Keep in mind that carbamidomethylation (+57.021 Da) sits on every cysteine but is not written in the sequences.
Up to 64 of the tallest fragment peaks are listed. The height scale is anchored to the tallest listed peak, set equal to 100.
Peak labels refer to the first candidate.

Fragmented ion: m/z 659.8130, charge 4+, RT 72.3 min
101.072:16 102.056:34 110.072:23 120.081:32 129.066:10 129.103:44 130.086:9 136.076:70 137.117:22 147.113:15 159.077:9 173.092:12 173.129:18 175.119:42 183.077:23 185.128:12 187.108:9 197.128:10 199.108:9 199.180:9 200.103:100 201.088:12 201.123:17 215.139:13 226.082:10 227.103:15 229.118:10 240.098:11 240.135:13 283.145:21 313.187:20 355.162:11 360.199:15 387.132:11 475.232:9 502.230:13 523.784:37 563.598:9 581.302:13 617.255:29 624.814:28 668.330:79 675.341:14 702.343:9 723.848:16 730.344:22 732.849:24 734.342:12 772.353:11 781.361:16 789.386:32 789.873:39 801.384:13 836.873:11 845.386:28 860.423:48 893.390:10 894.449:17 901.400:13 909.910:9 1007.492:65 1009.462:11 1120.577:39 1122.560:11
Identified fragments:
m/z 175.119: y_1
m/z 523.784: y_8++
m/z 581.302: y_9++
m/z 624.814: y_10++
m/z 668.330: y_11++
m/z 732.849: y_12++
m/z 789.873: y_13++
m/z 240.135: b_2
m/z 355.162: b_3
m/z 502.230: b_4
m/z 617.255: b_5
m/z 730.344: b_6
m/z 801.384: b_7
m/z 723.848: y_12-H2O++
m/z 781.361: y_13-NH3++
m/z 845.386: y_14-NH3++
m/z 909.910: y_15-NH3++
m/z 702.343: a_6
m/z 101.072: immonium Q
m/z 102.056: immonium E
m/z 120.081: immonium F
Best hit: [-17.0265]-QKDFDIAEQNESSDEESLRKER (very high, 99%)
Modified residues: cyclisation to pyroglutamate on the N-terminus
Calculated mass: 2635.1998 Da
Mass error: +8.8 ppm
Explained intensity: 38%
Source protein: DnaJ homolog subfamily C member 1 (DNAJC1, Q96KC8)
Protein's organism: Homo sapiens

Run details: Sample source (organism): Homo sapiens. Conditions of this sample: material: breast tumour tissue (FFPE) spiked with super-SILAC mix. Peptides were produced with trypsin as the protease. MS/MS fragmentation: HCD.